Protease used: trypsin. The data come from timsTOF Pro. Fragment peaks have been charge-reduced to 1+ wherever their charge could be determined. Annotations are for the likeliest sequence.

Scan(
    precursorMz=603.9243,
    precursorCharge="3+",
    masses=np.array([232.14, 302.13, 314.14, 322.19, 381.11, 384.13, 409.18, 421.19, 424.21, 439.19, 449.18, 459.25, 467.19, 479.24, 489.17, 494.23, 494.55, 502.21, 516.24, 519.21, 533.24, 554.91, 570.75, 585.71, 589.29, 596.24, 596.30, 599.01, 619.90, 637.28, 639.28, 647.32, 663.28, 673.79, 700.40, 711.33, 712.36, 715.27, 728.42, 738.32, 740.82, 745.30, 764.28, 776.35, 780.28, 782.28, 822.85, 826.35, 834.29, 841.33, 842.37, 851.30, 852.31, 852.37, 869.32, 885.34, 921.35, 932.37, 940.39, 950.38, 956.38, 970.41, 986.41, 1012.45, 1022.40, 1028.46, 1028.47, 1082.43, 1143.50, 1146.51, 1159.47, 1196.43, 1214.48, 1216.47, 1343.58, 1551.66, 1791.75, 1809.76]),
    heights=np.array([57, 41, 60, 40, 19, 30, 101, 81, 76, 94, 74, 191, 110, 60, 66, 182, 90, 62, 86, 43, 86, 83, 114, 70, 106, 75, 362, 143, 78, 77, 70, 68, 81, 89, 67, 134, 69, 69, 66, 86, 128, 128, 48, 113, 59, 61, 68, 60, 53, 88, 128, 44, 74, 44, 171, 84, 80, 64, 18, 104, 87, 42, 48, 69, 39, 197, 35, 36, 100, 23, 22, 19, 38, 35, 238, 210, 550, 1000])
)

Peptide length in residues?
15 residues long.

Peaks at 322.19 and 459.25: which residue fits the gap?
Peak-to-peak difference 137.06; matches histidine (H), residue mass 137.06.

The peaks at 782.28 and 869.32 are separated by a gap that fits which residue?
Observed difference: 87.04. Matching residue: serine (S). Residue mass: 87.03.

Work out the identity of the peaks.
[(322.19, "y2 +FR"), (459.25, "y3 +H"), (596.30, "y4 +H"), (711.33, "y5 +D"), (842.37, "y6 +M"), (1028.47, "y8 +SV"), (1143.50, "y9 +D"), (1343.58, "y11 +AE"), (740.82, "y12 2+ +H"), (1551.66, "y13 +A"), (776.35, "y13 2+"), (467.19, "b4"), (782.28, "b7 +AED"), (869.32, "b8 +S"), (1214.48, "b11 +VMD"), (663.28, "y11-H2O 2+"), (449.18, "b4-H2O"), (764.28, "b7-H2O"), (851.30, "b8-H2O"), (950.38, "b9-H2O"), (1196.43, "b11-H2O"), (841.33, "a8"), (1809.76, "parent"), (384.13, "internal MDH")]

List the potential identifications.
EEAHAEDSVMDHHFR
Reliability: 0.99

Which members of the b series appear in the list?
b4, b7, b8 and b11.